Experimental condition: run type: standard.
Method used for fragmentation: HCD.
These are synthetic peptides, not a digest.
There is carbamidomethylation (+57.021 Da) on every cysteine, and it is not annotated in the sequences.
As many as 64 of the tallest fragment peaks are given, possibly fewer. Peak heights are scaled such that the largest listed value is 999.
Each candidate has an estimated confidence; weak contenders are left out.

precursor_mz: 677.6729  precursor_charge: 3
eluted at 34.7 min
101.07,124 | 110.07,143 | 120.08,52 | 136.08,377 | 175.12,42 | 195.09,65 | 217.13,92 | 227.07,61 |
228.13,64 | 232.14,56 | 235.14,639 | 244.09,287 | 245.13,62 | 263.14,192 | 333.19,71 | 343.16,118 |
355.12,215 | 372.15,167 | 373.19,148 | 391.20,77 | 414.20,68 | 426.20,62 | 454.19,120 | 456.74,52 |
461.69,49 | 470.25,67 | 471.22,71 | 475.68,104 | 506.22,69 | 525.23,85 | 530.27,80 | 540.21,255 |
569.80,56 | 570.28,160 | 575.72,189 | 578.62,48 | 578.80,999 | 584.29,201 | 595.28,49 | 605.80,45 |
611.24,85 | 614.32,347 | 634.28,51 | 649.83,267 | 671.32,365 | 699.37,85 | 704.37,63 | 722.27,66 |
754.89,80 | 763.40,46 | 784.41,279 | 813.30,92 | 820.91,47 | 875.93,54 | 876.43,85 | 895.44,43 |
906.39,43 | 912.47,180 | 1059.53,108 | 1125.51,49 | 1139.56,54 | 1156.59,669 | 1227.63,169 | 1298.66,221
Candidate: YVQDQVAAPFQLSNHTGR, probability 99%
Elemental formula: C89H135N27O28; Calculated mass: 2029.9970 Da; Measured neutral mass: 2029.997 Da
Ion assignments:
m/z 175.12: y1
m/z 232.14: y2
m/z 333.19: y3
m/z 470.25: y4
m/z 584.29: y5
m/z 671.32: y6
m/z 784.41: y7
m/z 912.47: y8
m/z 456.74: y8++
m/z 1059.53: y9
m/z 530.27: y9++
m/z 1156.59: y10
m/z 578.80: y10++
m/z 1227.63: y11
m/z 614.32: y11++
m/z 1298.66: y12
m/z 649.83: y12++
m/z 699.37: y13++
m/z 763.40: y14++
m/z 820.91: y15++
m/z 263.14: b2
m/z 391.20: b3
m/z 506.22: b4
m/z 634.28: b5
m/z 895.44: y8-NH3
m/z 1139.56: y10-NH3
m/z 569.80: y10-H2O++
m/z 570.28: y10-NH3++
m/z 605.80: y11-NH3++
m/z 754.89: y14-NH3++
m/z 875.93: y16-H2O++
m/z 876.43: y16-NH3++
m/z 245.13: b2-H2O
m/z 373.19: b3-H2O
m/z 235.14: a2
m/z 228.13: int(VQ)
m/z 244.09: int(QD)
m/z 343.16: int(VQD)
m/z 372.15: int(QDQ)
m/z 414.20: int(DQVA)
m/z 471.22: int(VQDQ)
m/z 101.07: Imm-Q
m/z 110.07: Imm-H
m/z 120.08: Imm-F
m/z 136.08: Imm-Y